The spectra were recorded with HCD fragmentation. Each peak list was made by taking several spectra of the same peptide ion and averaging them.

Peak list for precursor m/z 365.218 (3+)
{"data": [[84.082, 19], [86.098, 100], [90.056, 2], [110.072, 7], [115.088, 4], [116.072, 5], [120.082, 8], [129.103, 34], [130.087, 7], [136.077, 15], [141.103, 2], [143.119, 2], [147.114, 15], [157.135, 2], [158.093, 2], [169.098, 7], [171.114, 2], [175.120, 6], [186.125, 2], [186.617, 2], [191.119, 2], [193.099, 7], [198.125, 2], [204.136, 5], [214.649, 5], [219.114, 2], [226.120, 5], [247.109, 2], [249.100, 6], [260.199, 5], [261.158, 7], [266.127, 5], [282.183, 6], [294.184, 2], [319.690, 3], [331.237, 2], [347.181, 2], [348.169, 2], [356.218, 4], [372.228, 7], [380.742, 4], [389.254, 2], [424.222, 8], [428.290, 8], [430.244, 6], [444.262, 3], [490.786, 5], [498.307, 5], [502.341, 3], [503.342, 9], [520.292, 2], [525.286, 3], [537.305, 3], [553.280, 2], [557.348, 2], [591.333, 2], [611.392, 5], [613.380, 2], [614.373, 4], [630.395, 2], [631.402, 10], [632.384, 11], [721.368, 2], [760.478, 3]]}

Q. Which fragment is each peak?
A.
- y1 +K, 147.114
- y2 +L, 260.199
- y3 +A, 331.237
- y4 +P, 428.290
- y4^2+, 214.649
- y6 +GF, 632.384
- y7 +K, 760.478
- y7^2+, 380.742
- y9^2+ +GY, 490.786
- b2 +LG, 171.114
- y1-H2O, 129.103
- y1-NH3, 130.087
- y7-NH3^2+, 372.228
- b4-H2O, 444.262
- a2, 143.119
- internal PA-CO, 141.103
- internal PA, 169.098
- internal KG, 186.125
- internal PAL, 282.183
- internal KGFP, 430.244
- imm K-NH3, 84.082
- imm L/I, 86.098
- imm F, 120.082
- imm Y, 136.077

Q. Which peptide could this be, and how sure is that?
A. LGYKGFPALK, 0.99

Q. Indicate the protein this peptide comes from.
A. Uncharacterized HTH-type transcriptional regulator YfhH (yfhH, P37767), residues 58 to 67.

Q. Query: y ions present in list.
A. y1, y2, y3, y4, y6, y7 and y9.